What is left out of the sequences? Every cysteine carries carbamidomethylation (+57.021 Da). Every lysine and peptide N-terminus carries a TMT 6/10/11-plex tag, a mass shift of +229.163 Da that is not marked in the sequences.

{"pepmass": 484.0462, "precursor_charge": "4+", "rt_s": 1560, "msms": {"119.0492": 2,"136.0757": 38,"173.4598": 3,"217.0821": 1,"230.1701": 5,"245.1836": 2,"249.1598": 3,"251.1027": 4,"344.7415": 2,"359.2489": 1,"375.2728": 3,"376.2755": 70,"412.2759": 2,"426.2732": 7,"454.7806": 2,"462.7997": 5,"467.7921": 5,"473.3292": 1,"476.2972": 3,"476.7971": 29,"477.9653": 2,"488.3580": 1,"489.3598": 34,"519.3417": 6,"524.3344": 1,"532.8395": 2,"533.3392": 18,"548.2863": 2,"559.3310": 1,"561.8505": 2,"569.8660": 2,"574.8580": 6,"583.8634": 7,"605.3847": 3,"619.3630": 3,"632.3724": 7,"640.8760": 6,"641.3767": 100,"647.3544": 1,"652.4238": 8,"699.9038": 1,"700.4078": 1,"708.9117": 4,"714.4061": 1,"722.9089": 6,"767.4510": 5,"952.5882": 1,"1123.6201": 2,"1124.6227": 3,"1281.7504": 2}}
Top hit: KTYTLTDYLK
Est. probability: 99%
Close rivals: none close
Modified residues: only the fixed ones
Formula: C82[13C]12H152N15[15N]3O24
Intensity explained: 83%
Bond coverage: 8 of 9
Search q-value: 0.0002
Neutral mass: 1932.156 Da
Residues the ladder does not order: K1-T2
Fragment matches:
imm. Y 136.08
TD internal 217.08
tag ion 230.17
y2++ 245.18
b2++ 344.74
y1-NH3 359.25
y1 376.28
b3++ 426.27
b4-H2O++ 467.79
b4++ 476.80
y2 489.36
b5-H2O++ 524.33
b5++ 533.34
b6-H2O++ 574.86
b6++ 583.86
b7-H2O++ 632.37
b7++ 641.38
y3 652.42
b8++ 722.91
y4 767.45
b4 952.59
b7 1281.75

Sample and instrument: Material from Homo sapiens was analysed. Recorded for this sample: material: sperm from semen; clinical group: normal. The proteins were cleaved with trypsin. Recorded with HCD fragmentation (instrument: Orbitrap Fusion).